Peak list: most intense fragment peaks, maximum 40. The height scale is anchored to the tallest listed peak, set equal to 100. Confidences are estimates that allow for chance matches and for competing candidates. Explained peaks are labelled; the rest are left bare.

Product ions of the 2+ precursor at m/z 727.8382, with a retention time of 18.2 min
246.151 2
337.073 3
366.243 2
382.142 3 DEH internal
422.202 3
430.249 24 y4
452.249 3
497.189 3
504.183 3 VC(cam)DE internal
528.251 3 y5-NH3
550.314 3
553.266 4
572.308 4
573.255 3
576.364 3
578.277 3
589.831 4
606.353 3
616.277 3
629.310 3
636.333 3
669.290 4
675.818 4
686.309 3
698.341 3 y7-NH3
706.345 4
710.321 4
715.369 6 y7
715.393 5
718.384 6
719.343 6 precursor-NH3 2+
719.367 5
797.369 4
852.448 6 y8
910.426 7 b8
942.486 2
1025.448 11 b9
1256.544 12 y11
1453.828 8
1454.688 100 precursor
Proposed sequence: VVC(cam)DEHGIDPTGR
Assignment confidence: fairly high, 85%
Formula: C59H95N19O22S
Calculated monoisotopic mass: 1453.6620 Da
Precursor error: -0.1 ppm
Backbone bonds with an ion: 5 of 12
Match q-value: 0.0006
Cleavage: one end was not made by the enzyme
Order not shown by the fragments: C3-E5, G7-I8, P10-R13

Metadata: organism=Arabidopsis thaliana. Recorded for this sample: material: seedlings; time: 10 days; extract: anti-GFP immunoprecipitation. Digestion of the proteins employed trypsin. Tandem mass spectra were obtained on timsTOF Pro by means of CID fragmentation.